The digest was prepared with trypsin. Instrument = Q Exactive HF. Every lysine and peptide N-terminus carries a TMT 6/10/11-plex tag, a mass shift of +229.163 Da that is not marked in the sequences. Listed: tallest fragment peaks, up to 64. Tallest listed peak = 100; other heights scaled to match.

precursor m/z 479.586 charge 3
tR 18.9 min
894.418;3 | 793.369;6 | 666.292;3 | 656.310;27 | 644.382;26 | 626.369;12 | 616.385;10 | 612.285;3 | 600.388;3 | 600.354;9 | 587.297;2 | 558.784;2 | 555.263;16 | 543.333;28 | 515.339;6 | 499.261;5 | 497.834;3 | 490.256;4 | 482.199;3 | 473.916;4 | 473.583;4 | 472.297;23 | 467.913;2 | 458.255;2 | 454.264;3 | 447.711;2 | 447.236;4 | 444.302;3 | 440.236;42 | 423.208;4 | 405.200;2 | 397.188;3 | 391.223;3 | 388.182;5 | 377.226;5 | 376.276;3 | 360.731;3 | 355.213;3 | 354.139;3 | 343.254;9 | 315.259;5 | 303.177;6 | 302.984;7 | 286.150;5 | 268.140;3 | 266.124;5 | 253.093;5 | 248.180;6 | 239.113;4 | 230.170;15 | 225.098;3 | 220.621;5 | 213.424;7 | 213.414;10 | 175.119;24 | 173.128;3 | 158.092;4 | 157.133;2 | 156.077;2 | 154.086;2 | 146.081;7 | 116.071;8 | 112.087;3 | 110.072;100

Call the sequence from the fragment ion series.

The 3+ precursor at m/z 479.586 corresponds to a neutral mass of 1435.736 Da.

Beginning at water plus a proton (19.018), read the y ions from the C-terminus:
y1 175.119: +156.101 = R
y2 303.177: +128.058 = Q
y3 440.236: +137.059 = H
y4 555.263: +115.027 = D
y5 656.310: +101.047 = T
y6 793.369: +137.059 = H
y7 894.418: +101.049 = T
Intact peptide (MH+) less the final y ion: 542.33 = a gap of unknown composition

Stepping through the b ions from the N-terminus, beginning from a proton (1.007):
b1 343.254: +342.247 = L/I with the terminal +229.16
b2 472.297: +129.043 = E
b3 543.333: +71.036 = A
b4 644.382: +101.049 = T

The sequence assigned to this spectrum is LEATHTDHQR, and its computed mass is 1435.737 Da. The steps do not tell L from I, so the letters chosen there are not shown by the ladders.

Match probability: 0.99
Annotation: 175.119 -> y1 +R | 303.177 -> y2 +Q | 440.236 -> y3 +H | 220.621 -> y3++ | 555.263 -> y4 +D | 656.310 -> y5 +T | 793.369 -> y6 +H | 397.188 -> y6++ | 894.418 -> y7 +T | 447.711 -> y7++ | 343.254 -> b1 +L | 472.297 -> b2 +E | 543.333 -> b3 +A | 644.382 -> b4 +T | 391.223 -> b5++ +H | 499.261 -> b7++ +TD | 158.092 -> y1-NH3 | 286.150 -> y2-NH3 | 423.208 -> y3-NH3 | 388.182 -> y6-H2O++ | 626.369 -> b4-H2O | 490.256 -> b7-H2O++ | 558.784 -> b8-H2O++ | 315.259 -> a1 | 444.302 -> a2 | 515.339 -> a3 | 616.385 -> a4 | 473.583 -> p-H2O+++ | 225.098 -> int DH-CO | 239.113 -> int TH | 253.093 -> int DH | 266.124 -> int HQ | 354.139 -> int HTD | 482.199 -> int TDHQ | 110.072 -> Imm-H | 112.087 -> Imm-R-NH3 | 230.170 -> whole tag | 473.916 -> p-H2O+++ isotope